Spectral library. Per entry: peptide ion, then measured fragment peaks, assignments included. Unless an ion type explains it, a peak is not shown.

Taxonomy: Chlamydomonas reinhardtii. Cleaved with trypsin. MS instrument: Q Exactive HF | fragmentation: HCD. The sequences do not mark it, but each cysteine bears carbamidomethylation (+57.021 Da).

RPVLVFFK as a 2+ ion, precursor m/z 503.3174
101.11;2.3 Imm-K, 112.09;2.5 Imm-R-NH3, 120.08;100.0 Imm-F, 129.10;39.6 y1-H2O, 130.09;28.8 y1-NH3,
147.11;42.4 y1, 276.17;2.5 y2-H2O, 294.18;18.4 y2, 353.23;2.4 b3, 441.25;3.5 y3,
466.31;10.9 b4, 494.80;2.2 parent-NH3(2+), 537.39;10.2 a5, 565.38;31.2 b5, 684.45;19.1 a6,
712.45;35.8 b6, 831.52;19.7 a7, 859.52;8.9 b7
Assignment confidence: high

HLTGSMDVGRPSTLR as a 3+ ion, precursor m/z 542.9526
104.05;3.5 Imm-M, 110.07;100.0 Imm-H, 112.09;3.9 Imm-R-NH3, 129.10;4.9 int VG-CO, 157.10;2.5 int VG,
158.09;3.4 y1-NH3, 159.08;3.1 int TG, 175.12;30.8 y1, 187.14;5.1 int LT-CO, 197.13;5.8 int LT-H2O,
215.14;6.2 int LT, 223.16;68.1 a2, 246.11;4.4 int TGS, 251.15;63.0 b2, 443.27;57.0 y8(2+),
536.95;7.4 parent-H2O(3+), 573.34;15.2 y5, 609.82;2.3 y11(2+), 638.33;15.4 y12(2+), 679.84;7.9 y13-H2O(2+),
680.35;8.3 y13-H2O(2+) isotope, 688.85;77.2 y13(2+), 736.38;4.3 y14-H2O(2+), 742.33;4.7 b7, 745.39;32.7 y14(2+),
769.43;9.5 y7-NH3, 868.49;4.0 y8-NH3, 983.53;4.4 y9-NH3
Assignment confidence: high